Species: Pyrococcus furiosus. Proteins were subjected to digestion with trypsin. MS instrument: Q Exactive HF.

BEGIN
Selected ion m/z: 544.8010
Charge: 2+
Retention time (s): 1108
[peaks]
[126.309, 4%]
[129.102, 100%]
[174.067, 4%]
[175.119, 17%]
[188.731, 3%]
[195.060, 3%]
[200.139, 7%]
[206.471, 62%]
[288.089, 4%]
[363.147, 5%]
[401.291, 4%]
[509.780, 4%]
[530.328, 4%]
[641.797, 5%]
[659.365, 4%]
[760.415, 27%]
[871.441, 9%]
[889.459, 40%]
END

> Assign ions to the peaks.
y1 +R = 175.12, y3 +IL = 401.29, y4 +E = 530.33, y5 +E = 659.37, y6 +T = 760.42, y7 +E = 889.46, b2 +AK = 200.14, y7-18 = 871.44

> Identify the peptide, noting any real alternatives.
AKETEEILR [very high, 99%]

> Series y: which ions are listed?
y1, y3, y4, y5, y6 and y7.

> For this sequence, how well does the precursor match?
Calculation gives m/z 544.8009, hence an error of +0.1 ppm.